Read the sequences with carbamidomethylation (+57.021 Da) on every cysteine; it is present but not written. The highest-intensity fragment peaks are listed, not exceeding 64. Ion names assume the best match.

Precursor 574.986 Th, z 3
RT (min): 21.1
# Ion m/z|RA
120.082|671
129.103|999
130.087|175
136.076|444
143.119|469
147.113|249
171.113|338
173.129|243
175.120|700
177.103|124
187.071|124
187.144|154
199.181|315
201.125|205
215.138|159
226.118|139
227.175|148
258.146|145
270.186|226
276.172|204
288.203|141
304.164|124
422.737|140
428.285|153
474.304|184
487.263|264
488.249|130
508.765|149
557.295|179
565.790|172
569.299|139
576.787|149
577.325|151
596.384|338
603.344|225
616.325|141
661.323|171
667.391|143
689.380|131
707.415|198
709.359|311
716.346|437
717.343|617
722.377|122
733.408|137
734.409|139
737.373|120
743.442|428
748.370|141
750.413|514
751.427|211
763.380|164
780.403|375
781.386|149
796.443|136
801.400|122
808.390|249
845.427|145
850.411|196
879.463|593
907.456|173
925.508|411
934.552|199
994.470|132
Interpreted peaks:
- 175.120: y1
- 120.082: immonium F
- 879.463: y7
- 750.413: y6
- 487.263: b8++
- 603.344: y5
- 707.415: b6
- 474.304: y4
- 508.765: y8++
- 616.325: b10-H2O++
- 422.737: b7++
- 569.299: precursor-NH3+++
- 722.377: y12++
Possible sequences:
#1 K[Methyl]HVQLSHEFESLVR (fairly confident)
Calculated monoisotopic mass: 1721.9213 Da | Backbone bonds with an ion: 7 of 13 | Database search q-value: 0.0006 | Protein: Aromatic-L-amino-acid decarboxylase (DDC, P20711) | Taxon: Homo sapiens | Measured neutral mass: 1721.936 Da | Order not fixed by the main ion series: K1-H2, V3-S6, S11-V13

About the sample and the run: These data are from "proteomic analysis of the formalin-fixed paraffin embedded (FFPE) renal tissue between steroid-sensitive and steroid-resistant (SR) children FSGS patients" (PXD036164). The analysed material came from Homo sapiens. The sample: material: kidney biopsy, formalin-fixed paraffin-embedded; clinical group: focal segmental glomerulosclerosis (children). The digest was prepared with trypsin. MS2 spectra: HCD, acquired on Q Exactive HF.